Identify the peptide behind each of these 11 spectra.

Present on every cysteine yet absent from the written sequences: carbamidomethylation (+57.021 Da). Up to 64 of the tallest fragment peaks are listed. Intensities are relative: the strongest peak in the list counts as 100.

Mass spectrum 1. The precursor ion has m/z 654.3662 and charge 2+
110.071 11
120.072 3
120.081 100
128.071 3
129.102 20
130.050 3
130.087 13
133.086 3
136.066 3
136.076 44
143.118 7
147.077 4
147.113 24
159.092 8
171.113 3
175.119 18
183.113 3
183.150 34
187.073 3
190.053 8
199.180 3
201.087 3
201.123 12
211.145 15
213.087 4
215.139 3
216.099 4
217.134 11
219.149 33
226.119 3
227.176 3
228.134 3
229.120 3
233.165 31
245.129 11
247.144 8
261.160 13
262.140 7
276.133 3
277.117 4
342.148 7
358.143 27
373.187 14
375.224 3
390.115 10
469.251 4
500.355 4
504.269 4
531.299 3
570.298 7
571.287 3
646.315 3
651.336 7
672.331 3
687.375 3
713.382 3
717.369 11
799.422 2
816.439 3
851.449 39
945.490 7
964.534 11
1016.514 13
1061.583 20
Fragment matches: 147.113 -> y1 +K, 262.140 -> y2 +D, 375.224 -> y3 +I, 504.269 -> y4 +E, 651.336 -> y5 +F, 851.449 -> y7 +SL, 964.534 -> y8 +L, 1061.583 -> y9 +P, 531.299 -> y9++, 247.144 -> b2 +VF, 129.102 -> y1-H2O, 130.087 -> y1-NH3, 219.149 -> a2, 687.375 -> internal PLSLFE, 120.081 -> imm. F
Shortlist:
1. VFPLSLFEIDK (confidence 0.99)
Mods: none
Calculated monoisotopic mass: 1306.7173 Da
Precursor error: +0.4 ppm
Explained intensity: 42%
Precursor neutral mass: 1306.718 Da

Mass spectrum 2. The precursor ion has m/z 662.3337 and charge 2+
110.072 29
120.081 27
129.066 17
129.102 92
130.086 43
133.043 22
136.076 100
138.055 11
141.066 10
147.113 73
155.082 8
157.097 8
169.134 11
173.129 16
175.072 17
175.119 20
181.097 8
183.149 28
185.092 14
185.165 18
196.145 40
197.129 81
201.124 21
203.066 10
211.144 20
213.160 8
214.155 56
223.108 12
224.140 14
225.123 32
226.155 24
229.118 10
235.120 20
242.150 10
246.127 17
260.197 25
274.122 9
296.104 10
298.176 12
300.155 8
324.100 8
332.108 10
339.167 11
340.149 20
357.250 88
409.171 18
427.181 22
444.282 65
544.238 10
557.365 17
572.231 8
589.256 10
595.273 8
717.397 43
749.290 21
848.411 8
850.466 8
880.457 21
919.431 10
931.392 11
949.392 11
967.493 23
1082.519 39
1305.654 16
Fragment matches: 147.113 -> y1 +K, 260.197 -> y2 +I, 357.250 -> y3 +P, 444.282 -> y4 +S, 557.365 -> y5 +I, 717.397 -> y6 +C, 880.457 -> y7 +Y, 967.493 -> y8 +S, 1082.519 -> y9 +D, 242.150 -> b2 +QL, 129.102 -> y1-H2O, 130.086 -> y1-NH3, 224.140 -> b2-H2O, 225.123 -> b2-NH3, 339.167 -> b3-H2O, 340.149 -> b3-NH3, 427.181 -> b4-NH3, 589.256 -> b5-H2O, 749.290 -> b6-H2O, 214.155 -> a2, 157.097 -> internal SP-CO, 173.129 -> internal IS-CO, 175.072 -> internal DS-CO, 183.149 -> internal PI-CO, 185.092 -> internal SP, 201.124 -> internal IS, 203.066 -> internal DS, 211.144 -> internal PI, 229.118 -> internal LD, 246.127 -> internal CI-CO, 274.122 -> internal CI, 296.104 -> internal YC-CO, 298.176 -> internal ISP, 324.100 -> internal YC, 133.043 -> imm. C(cam), 136.076 -> imm. Y
Shortlist:
1. QLDSYCISPIK (confidence 0.99)
Mods: only the fixed ones
Calculated monoisotopic mass: 1322.6540 Da
Precursor error: -0.9 ppm
Explained intensity: 69%
Precursor neutral mass: 1322.653 Da

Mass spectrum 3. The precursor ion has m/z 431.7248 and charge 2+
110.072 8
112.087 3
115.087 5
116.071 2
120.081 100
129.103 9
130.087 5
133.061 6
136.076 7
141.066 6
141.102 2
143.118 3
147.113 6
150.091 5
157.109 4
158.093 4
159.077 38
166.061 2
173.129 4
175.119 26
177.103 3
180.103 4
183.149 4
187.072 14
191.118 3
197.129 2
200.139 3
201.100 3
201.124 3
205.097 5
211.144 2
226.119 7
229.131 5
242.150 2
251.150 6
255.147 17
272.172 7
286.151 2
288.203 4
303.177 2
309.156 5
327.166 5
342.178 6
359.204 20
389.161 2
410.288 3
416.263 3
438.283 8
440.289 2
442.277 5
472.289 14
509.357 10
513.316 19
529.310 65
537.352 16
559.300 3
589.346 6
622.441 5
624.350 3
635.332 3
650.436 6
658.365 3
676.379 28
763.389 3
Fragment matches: 175.119 -> y1 +R, 272.172 -> y2 +P, 359.204 -> y3 +S, 472.289 -> y4 +I, 529.310 -> y5 +G, 676.379 -> y6 +F, 187.072 -> b2 +DA, 157.109 -> y1-H2O, 158.093 -> y1-NH3, 255.147 -> y2-NH3, 342.178 -> y3-NH3, 658.365 -> y6-H2O, 159.077 -> a2, 173.129 -> internal IS-CO, 177.103 -> internal FG-CO, 201.124 -> internal IS, 205.097 -> internal FG, 112.087 -> imm. R-NH3, 120.081 -> imm. F
Shortlist:
1. DAFGISPR (confidence 0.99)
Mods: none
Calculated monoisotopic mass: 861.4345 Da
Precursor error: +0.7 ppm
Explained intensity: 62%
Precursor neutral mass: 861.435 Da

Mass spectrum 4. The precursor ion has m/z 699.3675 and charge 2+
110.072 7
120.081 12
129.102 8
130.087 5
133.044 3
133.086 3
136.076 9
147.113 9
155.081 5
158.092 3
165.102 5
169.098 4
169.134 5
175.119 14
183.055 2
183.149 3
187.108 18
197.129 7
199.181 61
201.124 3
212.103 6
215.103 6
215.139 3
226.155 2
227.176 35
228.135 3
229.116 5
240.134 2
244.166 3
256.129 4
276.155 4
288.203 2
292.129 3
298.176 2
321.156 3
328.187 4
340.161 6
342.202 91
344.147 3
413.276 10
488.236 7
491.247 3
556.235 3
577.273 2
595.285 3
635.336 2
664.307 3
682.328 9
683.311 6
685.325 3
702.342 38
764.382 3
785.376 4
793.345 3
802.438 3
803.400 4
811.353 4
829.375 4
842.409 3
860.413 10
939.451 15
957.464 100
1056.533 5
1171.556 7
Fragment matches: 147.113 -> y1 +K, 276.155 -> y2 +E, 491.247 -> y4 +QS, 702.342 -> y6 +PN, 860.413 -> y8 +GT, 957.464 -> y9 +P, 1056.533 -> y10 +V, 1171.556 -> y11 +D, 227.176 -> b2 +LI, 342.202 -> b3 +D, 129.102 -> y1-H2O, 130.087 -> y1-NH3, 785.376 -> y7-H2O, 939.451 -> y9-H2O, 577.273 -> y11-H2O++, 199.181 -> a2, 155.081 -> internal PG, 169.134 -> internal VP-CO, 187.108 -> internal DV-CO, 197.129 -> internal VP, 201.124 -> internal ID-CO, 212.103 -> internal PN, 215.103 -> internal DV, 229.116 -> internal ID, 256.129 -> internal PGT, 328.187 -> internal IDV, 340.161 -> internal PNQ, 556.235 -> internal PNQSE, 595.285 -> internal PGTPNQ
Shortlist:
1. LIDVPGTPNQSEK (confidence 0.99)
Mods: none
Calculated monoisotopic mass: 1396.7198 Da
Precursor error: +0.5 ppm
Explained intensity: 75%
Precursor neutral mass: 1396.720 Da

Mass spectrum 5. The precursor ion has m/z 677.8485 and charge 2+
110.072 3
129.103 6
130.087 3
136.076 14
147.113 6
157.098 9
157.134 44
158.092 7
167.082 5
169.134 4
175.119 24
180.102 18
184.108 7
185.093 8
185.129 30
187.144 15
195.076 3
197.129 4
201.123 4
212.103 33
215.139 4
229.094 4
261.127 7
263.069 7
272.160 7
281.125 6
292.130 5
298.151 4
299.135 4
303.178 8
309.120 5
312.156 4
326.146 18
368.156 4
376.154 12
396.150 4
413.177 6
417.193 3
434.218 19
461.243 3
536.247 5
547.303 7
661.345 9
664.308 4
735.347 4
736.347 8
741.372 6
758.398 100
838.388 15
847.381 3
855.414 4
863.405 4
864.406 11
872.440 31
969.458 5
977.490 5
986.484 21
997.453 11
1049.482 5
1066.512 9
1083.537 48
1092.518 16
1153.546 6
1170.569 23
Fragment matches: 175.119 -> y1 +R, 303.178 -> y2 +Q, 434.218 -> y3 +M, 547.303 -> y4 +I, 661.345 -> y5 +N, 758.398 -> y6 +P, 872.440 -> y7 +N, 986.484 -> y8 +N, 1083.537 -> y9 +P, 1170.569 -> y10 +S, 185.129 -> b2 +AI, 272.160 -> b3 +S, 158.092 -> y1-NH3, 417.193 -> y3-NH3, 741.372 -> y6-NH3, 855.414 -> y7-NH3, 969.458 -> y8-NH3, 1066.512 -> y9-NH3, 1153.546 -> y10-NH3, 157.134 -> a2, 157.098 -> internal SP-CO, 167.082 -> internal SP-H2O, 184.108 -> internal PN-CO, 185.093 -> internal SP, 201.123 -> internal IS, 212.103 -> internal PN, 229.094 -> internal NN, 281.125 -> internal SPN-H2O, 299.135 -> internal SPN, 326.146 -> internal PNN, 413.177 -> internal SPNN
Shortlist:
1. AISPNNPNIMQR (confidence 0.99)
Mods: none
Calculated monoisotopic mass: 1353.6823 Da
Precursor error: +0.1 ppm
Explained intensity: 70%
From protein: Vacuolar protein sorting-associated protein 26 (LOC118277035, A0A2H1WUD2)
Position in protein: 334-345
Organism: Spodoptera frugiperda
Precursor neutral mass: 1353.682 Da

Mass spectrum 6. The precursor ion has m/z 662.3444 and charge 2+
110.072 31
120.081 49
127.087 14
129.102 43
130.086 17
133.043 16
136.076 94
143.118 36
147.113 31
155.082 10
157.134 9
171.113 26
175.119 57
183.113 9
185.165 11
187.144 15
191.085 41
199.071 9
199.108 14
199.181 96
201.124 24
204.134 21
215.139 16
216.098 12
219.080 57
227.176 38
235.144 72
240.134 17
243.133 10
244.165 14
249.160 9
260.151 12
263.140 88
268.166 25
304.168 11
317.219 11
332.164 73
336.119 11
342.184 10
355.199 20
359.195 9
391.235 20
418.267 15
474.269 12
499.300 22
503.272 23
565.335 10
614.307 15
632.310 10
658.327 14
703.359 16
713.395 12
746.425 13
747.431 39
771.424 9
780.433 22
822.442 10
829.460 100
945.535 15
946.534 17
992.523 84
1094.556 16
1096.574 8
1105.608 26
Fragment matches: 175.119 -> y1 +R, 829.460 -> y7, 992.523 -> y8 +Y, 1105.608 -> y9 +I, 219.080 -> b2 +M(+15.99)A, 332.164 -> b3 +I, 155.082 -> b2-CH4SO, 268.166 -> b3-CH4SO, 191.085 -> a2, 304.168 -> a3, 342.184 -> internal PML, 136.076 -> imm. Y
Shortlist:
1. M(+15.99)AIYPMLLAER (confidence 0.90)
Mods: oxidation on M1
Calculated monoisotopic mass: 1322.6727 Da
Precursor error: +1.2 ppm
Explained intensity: 34%
Precursor neutral mass: 1322.674 Da

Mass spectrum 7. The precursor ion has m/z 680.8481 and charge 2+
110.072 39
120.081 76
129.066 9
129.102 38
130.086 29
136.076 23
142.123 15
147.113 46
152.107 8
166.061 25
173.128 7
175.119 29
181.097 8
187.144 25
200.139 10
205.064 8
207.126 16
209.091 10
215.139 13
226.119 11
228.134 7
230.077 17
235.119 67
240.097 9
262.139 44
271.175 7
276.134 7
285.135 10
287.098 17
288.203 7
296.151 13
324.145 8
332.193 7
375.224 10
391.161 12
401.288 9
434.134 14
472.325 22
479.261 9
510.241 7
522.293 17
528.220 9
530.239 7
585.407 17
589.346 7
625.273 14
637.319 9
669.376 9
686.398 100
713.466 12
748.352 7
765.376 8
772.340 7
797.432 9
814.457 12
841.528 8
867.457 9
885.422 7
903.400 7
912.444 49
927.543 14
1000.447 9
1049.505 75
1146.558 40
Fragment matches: 147.113 -> y1 +K, 262.139 -> y2 +D, 375.224 -> y3 +L, 522.293 -> y4 +F, 637.319 -> y5 +D, 765.376 -> y6 +Q, 912.444 -> y7 +F, 1049.505 -> y8 +H, 1146.558 -> y9 +P, 215.139 -> b2 +LT, 129.102 -> y1-H2O, 130.086 -> y1-NH3, 748.352 -> y6-NH3, 187.144 -> a2, 207.126 -> internal PH-CO, 235.119 -> internal PH, 276.134 -> internal FQ, 285.135 -> internal HF, 391.161 -> internal FQD, 528.220 -> internal HFQD, 625.273 -> internal PHFQD, 772.340 -> internal PHFQDF, 110.072 -> imm. H, 120.081 -> imm. F
Shortlist:
1. LTPHFQDFLDK (confidence 0.99)
Mods: none
Calculated monoisotopic mass: 1359.6823 Da
Precursor error: -0.5 ppm
Explained intensity: 55%
From protein: non-specific serine/threonine protein kinase (LOC118281939, A0A2H1WZB5)
Position in protein: 443-453
Organism: Spodoptera frugiperda
Precursor neutral mass: 1359.682 Da

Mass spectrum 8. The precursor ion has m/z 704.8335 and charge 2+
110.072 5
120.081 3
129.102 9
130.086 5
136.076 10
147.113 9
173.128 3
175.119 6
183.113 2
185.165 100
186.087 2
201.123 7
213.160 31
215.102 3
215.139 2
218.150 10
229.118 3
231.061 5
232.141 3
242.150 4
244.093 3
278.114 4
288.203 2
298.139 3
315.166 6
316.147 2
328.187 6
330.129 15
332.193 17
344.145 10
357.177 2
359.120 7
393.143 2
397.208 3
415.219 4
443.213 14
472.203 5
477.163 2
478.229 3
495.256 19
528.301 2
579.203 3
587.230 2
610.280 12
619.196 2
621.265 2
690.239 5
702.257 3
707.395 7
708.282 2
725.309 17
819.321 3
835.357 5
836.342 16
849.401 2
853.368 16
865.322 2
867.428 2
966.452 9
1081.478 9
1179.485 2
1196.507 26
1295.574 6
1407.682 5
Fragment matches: 147.113 -> y1 +K, 218.150 -> y2 +A, 332.193 -> y3 +N, 495.256 -> y4 +Y, 610.280 -> y5 +D, 725.309 -> y6 +D, 853.368 -> y7 +Q, 966.452 -> y8 +I, 1081.478 -> y9 +D, 1196.507 -> y10 +D, 1295.574 -> y11 +V, 213.160 -> b2 +IV, 328.187 -> b3 +D, 443.213 -> b4 +D, 129.102 -> y1-H2O, 130.086 -> y1-NH3, 201.123 -> y2-NH3, 315.166 -> y3-NH3, 478.229 -> y4-NH3, 708.282 -> y6-NH3, 835.357 -> y7-H2O, 836.342 -> y7-NH3, 1179.485 -> y10-NH3, 185.165 -> a2, 415.219 -> a4, 186.087 -> internal NA, 215.102 -> internal VD, 229.118 -> internal DI, 231.061 -> internal DD, 242.150 -> internal IQ, 244.093 -> internal QD, 278.114 -> internal YN, 330.129 -> internal VDD, 344.145 -> internal DDI, 357.177 -> internal DIQ, 359.120 -> internal QDD, 393.143 -> internal DYN, 472.203 -> internal DDIQ, 136.076 -> imm. Y
Shortlist:
1. IVDDIQDDYNAK (confidence 0.99)
Mods: none
Calculated monoisotopic mass: 1407.6518 Da
Precursor error: +0.5 ppm
Explained intensity: 85%
Precursor neutral mass: 1407.652 Da

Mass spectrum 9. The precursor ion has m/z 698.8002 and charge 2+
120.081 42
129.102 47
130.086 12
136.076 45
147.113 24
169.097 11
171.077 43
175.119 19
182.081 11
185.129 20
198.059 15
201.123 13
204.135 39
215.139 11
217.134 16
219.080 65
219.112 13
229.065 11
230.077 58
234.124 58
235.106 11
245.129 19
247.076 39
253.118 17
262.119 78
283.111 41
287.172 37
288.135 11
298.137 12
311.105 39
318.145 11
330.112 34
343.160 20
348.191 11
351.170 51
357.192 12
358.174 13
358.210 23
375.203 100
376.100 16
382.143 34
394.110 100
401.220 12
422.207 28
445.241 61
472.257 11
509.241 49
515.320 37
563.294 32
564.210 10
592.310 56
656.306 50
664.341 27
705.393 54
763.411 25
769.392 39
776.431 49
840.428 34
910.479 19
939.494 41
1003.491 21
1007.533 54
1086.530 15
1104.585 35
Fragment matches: 147.113 -> y1 +K, 204.135 -> y2 +G, 351.170 -> y3 +M(+15.99), 422.207 -> y4 +A, 509.241 -> y5 +S, 656.306 -> y6 +F, 769.392 -> y7 +L, 840.428 -> y8 +A, 1003.491 -> y9 +Y, 247.076 -> b2 +DM, 394.110 -> b3 +M(+15.99), 129.102 -> y1-H2O, 130.086 -> y1-NH3, 287.172 -> y3-CH4SO, 358.210 -> y4-CH4SO, 445.241 -> y5-CH4SO, 592.310 -> y6-CH4SO, 705.393 -> y7-CH4SO, 776.431 -> y8-CH4SO, 939.494 -> y9-CH4SO, 1086.530 -> y10-CH4SO, 229.065 -> b2-H2O, 330.112 -> b3-CH4SO, 376.100 -> b3-H2O, 564.210 -> b5-CH4SO, 219.080 -> a2, 348.191 -> internal YAL, 382.143 -> internal M(+15.99)YA, 120.081 -> imm. F, 136.076 -> imm. Y
Shortlist:
1. DMM(+15.99)YALFSAM(+15.99)GK (confidence 0.99)
Mods: oxidation on M3 and oxidation on M10
Calculated monoisotopic mass: 1395.5873 Da
Precursor error: -1.0 ppm
Explained intensity: 55%
Precursor neutral mass: 1395.586 Da

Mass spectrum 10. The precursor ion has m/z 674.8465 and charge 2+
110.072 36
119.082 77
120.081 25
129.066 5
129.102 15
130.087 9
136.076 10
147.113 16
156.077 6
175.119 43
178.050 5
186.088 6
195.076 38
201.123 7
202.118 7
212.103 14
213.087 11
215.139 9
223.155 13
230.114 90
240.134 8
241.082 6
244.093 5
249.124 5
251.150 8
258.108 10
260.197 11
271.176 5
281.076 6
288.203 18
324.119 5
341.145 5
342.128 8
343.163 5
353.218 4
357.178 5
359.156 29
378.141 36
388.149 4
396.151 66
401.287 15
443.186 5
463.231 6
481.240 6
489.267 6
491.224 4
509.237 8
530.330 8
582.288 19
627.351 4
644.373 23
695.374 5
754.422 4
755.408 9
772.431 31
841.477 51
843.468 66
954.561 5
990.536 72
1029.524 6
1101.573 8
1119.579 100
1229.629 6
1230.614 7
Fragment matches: 175.119 -> y1 +R, 288.203 -> y2 +I, 401.287 -> y3 +I, 530.330 -> y4 +E, 644.373 -> y5 +N, 772.431 -> y6 +Q, 843.468 -> y7 +A, 990.536 -> y8 +F, 1119.579 -> y9 +E, 230.114 -> b2 +TQ, 359.156 -> b3 +E, 271.176 -> y2-NH3, 627.351 -> y5-NH3, 754.422 -> y6-H2O, 755.408 -> y6-NH3, 1101.573 -> y9-H2O, 1229.629 -> y10-H2O, 1230.614 -> y10-NH3, 212.103 -> b2-H2O, 213.087 -> b2-NH3, 341.145 -> b3-H2O, 342.128 -> b3-NH3, 202.118 -> a2, 244.093 -> internal NE, 258.108 -> internal QE, 357.178 -> internal NEI, 443.186 -> internal AQNE, 120.081 -> imm. F
Shortlist:
1. TQEFAQNEIIR (confidence 0.99)
Mods: none
Calculated monoisotopic mass: 1347.6783 Da
Precursor error: +0.1 ppm
Explained intensity: 54%
Precursor neutral mass: 1347.678 Da

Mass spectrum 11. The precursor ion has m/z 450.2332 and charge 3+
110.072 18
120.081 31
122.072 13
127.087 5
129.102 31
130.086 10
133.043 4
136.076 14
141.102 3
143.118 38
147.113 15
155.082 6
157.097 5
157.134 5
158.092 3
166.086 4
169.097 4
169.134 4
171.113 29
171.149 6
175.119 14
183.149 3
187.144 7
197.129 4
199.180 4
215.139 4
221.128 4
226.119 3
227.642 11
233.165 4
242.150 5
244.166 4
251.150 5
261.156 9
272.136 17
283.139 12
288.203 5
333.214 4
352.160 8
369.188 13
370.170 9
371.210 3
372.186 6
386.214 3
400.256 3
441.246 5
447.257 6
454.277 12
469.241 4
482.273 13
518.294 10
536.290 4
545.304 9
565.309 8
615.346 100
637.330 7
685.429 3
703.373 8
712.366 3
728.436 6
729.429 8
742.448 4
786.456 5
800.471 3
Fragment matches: 147.113 -> y1 +K, 261.156 -> y2 +N, 637.330 -> y5 +TFQ, 272.136 -> b2 +RD, 369.188 -> b3 +P, 482.273 -> b4 +I, 712.366 -> b6 +TE, 129.102 -> y1-H2O, 130.086 -> y1-NH3, 372.186 -> y3-NH3, 352.160 -> b3-NH3, 565.309 -> b5-H2O, 454.277 -> a4, 120.081 -> imm. F
Shortlist:
1. RDPITETFQNK (confidence 0.99)
Mods: none
Calculated monoisotopic mass: 1347.6783 Da
Precursor error: -0.4 ppm
Explained intensity: 29%
Precursor neutral mass: 1347.678 Da

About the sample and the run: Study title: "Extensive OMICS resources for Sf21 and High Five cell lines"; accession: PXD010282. Species listed for the study: Spodoptera frugiperda and Trichoplusia ni. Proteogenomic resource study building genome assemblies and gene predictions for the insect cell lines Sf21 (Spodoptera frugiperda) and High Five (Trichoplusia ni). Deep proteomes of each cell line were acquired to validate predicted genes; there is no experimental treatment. The enzyme used for digestion was trypsin. Note that fragments of known charge are reported as if singly charged.